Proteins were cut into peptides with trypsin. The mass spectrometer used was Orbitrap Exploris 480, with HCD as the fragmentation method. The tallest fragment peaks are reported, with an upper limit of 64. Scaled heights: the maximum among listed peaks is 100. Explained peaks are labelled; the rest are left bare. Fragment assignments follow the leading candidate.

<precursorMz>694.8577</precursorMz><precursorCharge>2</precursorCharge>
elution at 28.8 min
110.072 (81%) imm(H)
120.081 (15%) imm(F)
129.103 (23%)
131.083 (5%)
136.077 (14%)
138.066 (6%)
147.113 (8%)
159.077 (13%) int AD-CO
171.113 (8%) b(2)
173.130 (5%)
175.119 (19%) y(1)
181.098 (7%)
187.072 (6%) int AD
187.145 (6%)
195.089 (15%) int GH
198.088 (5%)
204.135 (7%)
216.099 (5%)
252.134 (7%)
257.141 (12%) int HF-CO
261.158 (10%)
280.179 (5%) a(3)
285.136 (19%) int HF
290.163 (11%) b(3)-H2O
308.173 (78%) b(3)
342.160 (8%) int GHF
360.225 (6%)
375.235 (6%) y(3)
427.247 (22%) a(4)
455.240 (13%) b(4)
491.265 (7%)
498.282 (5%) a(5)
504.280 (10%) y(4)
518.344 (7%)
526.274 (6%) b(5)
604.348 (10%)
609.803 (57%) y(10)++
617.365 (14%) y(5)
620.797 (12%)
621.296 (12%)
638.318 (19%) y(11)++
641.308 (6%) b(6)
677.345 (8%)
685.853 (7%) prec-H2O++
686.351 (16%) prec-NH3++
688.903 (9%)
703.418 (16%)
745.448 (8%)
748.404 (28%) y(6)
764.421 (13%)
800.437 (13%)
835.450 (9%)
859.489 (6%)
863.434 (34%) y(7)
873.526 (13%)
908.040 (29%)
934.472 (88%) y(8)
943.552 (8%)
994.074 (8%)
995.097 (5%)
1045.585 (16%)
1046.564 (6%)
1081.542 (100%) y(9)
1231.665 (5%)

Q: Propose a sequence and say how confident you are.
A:
- LGHFADMIETVR - secure

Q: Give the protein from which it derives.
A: Phosphate regulon transcriptional regulatory protein PhoB (C3Y92_19090, A0A4P6HSV1, Solidesulfovibrio carbinolicus), residues 208 to 219.